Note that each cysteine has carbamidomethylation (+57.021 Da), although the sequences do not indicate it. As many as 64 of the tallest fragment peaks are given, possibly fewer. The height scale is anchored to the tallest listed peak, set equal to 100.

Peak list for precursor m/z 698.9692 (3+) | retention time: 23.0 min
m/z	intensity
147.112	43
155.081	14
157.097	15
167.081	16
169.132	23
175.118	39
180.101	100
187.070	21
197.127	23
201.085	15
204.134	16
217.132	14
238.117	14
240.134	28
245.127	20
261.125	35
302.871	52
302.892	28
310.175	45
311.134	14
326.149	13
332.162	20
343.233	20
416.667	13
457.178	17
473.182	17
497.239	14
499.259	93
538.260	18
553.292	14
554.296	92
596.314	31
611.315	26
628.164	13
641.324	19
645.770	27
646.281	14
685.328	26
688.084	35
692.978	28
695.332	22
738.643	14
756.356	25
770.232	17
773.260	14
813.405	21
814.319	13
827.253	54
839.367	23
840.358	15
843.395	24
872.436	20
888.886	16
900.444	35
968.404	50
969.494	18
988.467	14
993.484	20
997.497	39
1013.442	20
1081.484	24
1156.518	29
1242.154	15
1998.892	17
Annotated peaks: 147.112: y1 | 310.175: y2 | 554.296: y4 | 641.324: y5 | 813.405: y7 | 900.444: y8 | 997.497: y9 | 261.125: b2 | 332.162: b3 | 628.164: b5 | 770.232: b7 | 827.253: b8 | 197.127: b2-CH4SO
Putative peptide: IM[+15.9949]AENAAGISAPSATSPFYK and an iron(III) ion in place of three protons (+52.911 Da), position not fixed by the fragments 0.90
Source protein: Titin (Ttn, A2ASS6); Residues: 23518-23537; Organism: Mus musculus; Measured neutral mass: 2093.886 Da

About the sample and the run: The sample was obtained from Mus musculus. Sample details: genotype: wild type; treatment: anti-MCCA antibody pull-down. Proteolytic enzyme: trypsin. The instrument was Q Exactive, and the fragmentation method was HCD.